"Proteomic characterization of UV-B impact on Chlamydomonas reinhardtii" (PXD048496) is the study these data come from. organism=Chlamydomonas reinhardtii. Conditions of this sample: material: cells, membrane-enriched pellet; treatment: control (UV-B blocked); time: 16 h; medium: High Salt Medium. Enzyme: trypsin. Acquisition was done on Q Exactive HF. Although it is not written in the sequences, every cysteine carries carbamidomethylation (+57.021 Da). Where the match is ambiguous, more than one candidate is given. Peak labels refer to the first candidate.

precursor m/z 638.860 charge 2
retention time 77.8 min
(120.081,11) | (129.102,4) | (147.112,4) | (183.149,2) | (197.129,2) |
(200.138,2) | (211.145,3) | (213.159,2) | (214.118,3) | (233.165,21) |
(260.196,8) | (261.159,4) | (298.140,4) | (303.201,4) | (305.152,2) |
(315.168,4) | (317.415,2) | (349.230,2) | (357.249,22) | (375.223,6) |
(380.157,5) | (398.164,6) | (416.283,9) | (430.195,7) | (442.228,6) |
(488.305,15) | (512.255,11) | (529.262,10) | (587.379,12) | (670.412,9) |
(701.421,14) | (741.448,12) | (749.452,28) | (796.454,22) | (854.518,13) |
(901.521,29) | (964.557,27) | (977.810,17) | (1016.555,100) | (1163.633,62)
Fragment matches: y1 = 147.11; y2 = 260.20; y3 = 375.22; y4 = 488.31; y5 = 587.38; y6 = 701.42; y8 = 901.52; y9 = 1016.56; y10 = 1163.63; b2 = 261.16; y1-H2O = 129.10; a2 = 233.17; int. VL = 213.16; int. NV = 214.12; int. SLN = 315.17; int. DSLN = 430.20; int. NVLD = 442.23; F immonium = 120.08
Proposed peptide: IFDSLNVLDLK (0.99)
Mods: none | Calculated monoisotopic mass: 1275.7075 Da | Bond coverage: 9 of 10 | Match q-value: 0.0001 | From protein: prolycopene isomerase (CHLRE_16g651923v5, A0A2K3CSZ6) | Species: Chlamydomonas reinhardtii
Another precursor seems to contribute: GVKPVLSDPAVLAALEPLK [z=3] - y3 = 357.25; y6 = 670.41; y7 = 741.45; b8 = 796.45